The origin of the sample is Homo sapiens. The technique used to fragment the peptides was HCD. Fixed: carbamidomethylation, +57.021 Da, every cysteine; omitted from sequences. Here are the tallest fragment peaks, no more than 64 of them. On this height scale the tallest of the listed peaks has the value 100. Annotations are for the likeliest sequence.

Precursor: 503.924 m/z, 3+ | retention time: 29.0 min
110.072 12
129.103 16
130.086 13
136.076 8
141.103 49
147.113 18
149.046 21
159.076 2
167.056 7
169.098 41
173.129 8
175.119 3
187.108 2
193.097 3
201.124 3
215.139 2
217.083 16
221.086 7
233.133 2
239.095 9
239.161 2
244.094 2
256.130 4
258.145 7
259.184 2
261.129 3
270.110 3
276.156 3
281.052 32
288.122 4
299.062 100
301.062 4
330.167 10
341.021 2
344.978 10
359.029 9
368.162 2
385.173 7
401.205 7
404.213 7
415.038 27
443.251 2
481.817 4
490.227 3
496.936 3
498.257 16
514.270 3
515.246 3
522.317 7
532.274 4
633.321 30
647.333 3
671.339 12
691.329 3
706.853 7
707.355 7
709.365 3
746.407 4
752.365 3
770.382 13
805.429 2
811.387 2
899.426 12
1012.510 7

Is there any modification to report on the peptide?
Yes, the peptide is modified: deamidation on Q4.

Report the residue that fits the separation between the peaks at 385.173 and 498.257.
A difference of 113.084 is observed; it matches leucine or isoleucine (L/I), residue mass 113.084.

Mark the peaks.
y1 147.11, y2 276.16, y4 404.21, y5 532.27, y6 633.32, y7 770.38, y8 899.43, y9 1012.51, y12 2+ 671.34, y13 2+ 706.85, b2 169.10, b3 256.13, b4 385.17, b5 498.26, y1-H2O 129.10, y1-NH3 130.09, y2-H2O 258.15, y3-NH3 330.17, y5-NH3 515.25, y7-H2O 752.37, a2 141.10, internal-AS 159.08, internal-SQ(+0.98) 217.08, internal-ASQ(+0.98)-H2O 270.11, internal-ASQ(+0.98) 288.12, internal-ASQ(+0.98)I 401.21, internal-SQ(+0.98)IL 443.25, Imm-H 110.07, y13 2+ M+1 707.36

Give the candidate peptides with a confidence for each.
#1 PASQ(+0.98)ILEHTQGAEK: 0.99